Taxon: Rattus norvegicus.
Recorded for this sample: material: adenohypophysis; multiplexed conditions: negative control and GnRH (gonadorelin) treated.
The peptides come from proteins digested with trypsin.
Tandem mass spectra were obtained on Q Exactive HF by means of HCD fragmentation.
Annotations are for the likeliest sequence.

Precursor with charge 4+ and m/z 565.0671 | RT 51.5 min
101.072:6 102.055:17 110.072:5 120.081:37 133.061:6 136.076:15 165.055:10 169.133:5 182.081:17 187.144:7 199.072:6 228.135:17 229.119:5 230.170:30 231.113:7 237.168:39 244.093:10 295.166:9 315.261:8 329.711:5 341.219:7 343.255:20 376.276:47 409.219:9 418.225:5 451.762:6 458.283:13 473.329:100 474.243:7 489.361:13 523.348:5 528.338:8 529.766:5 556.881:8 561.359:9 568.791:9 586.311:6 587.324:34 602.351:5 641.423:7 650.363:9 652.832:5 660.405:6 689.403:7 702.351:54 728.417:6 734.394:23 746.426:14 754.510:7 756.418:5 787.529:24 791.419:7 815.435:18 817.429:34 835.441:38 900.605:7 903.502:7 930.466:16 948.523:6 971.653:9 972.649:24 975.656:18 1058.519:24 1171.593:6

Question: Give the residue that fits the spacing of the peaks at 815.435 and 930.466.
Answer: A residue mass of 115.027, that of aspartate (D), matches the observed gap of 115.031.

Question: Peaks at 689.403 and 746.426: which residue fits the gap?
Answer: Observed difference: 57.023. Matching residue: glycine (G). Residue mass: 57.021.

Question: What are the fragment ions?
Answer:
376.276	y1+ +K[TMT6plex]
473.329	y2+ +P
237.168	y2++
689.403	y4+ +SE
746.426	y5+ +G
458.283	b2+ +[TMT6plex]-VE
587.324	b3+ +E
702.351	b4+ +D
815.435	b5+ +L
930.466	b6+ +D
1058.519	b7+ +Q
728.417	y5-H2O+
341.219	internal-ILN
101.072	Imm-Q
102.055	Imm-E
230.170	whole tag

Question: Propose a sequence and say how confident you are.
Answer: [TMT6plex]-VEEDLDQILNLGSEPK[TMT6plex] [firm, 99%]

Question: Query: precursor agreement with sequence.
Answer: Calculated m/z 565.0636 implies an error of +6.1 ppm.

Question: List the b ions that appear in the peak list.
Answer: b2, b3, b4, b5, b6 and b7.

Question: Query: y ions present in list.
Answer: y1, y2, y4 and y5.